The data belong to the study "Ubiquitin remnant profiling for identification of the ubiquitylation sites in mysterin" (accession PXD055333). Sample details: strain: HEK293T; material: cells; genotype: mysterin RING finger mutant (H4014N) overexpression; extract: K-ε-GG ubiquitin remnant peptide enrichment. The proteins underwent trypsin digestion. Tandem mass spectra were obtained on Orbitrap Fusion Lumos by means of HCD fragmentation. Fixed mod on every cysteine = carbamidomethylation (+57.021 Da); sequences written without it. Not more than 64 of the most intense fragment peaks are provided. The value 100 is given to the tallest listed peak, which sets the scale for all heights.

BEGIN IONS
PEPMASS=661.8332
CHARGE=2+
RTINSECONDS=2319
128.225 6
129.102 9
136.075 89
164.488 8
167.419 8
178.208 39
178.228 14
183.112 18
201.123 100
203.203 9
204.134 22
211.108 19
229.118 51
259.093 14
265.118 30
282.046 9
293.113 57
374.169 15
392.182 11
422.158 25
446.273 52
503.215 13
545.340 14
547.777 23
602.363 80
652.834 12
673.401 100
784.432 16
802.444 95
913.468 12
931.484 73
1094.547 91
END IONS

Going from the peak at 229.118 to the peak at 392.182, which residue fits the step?
Gap: 163.064 | Match: tyrosine (Y) | Residue mass: 163.063

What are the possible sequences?
EVYEEAGVK(gg)GK
Reliability: 99%

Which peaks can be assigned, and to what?
204.134  y2
446.273  y3
545.340  y4
602.363  y5
673.401  y6
802.444  y7
931.484  y8
1094.547  y9
547.777  y9(2+)
229.118  b2
392.182  b3
129.102  y1-H2O
784.432  y7-H2O
913.468  y8-H2O
211.108  b2-H2O
374.169  b3-H2O
503.215  b4-H2O
201.123  a2
652.834  p-H2O(2+)
259.093  internal EE
265.118  internal YE-CO
293.113  internal YE
422.158  internal YEE
136.075  imm Y

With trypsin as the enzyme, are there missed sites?
Zero missed sites.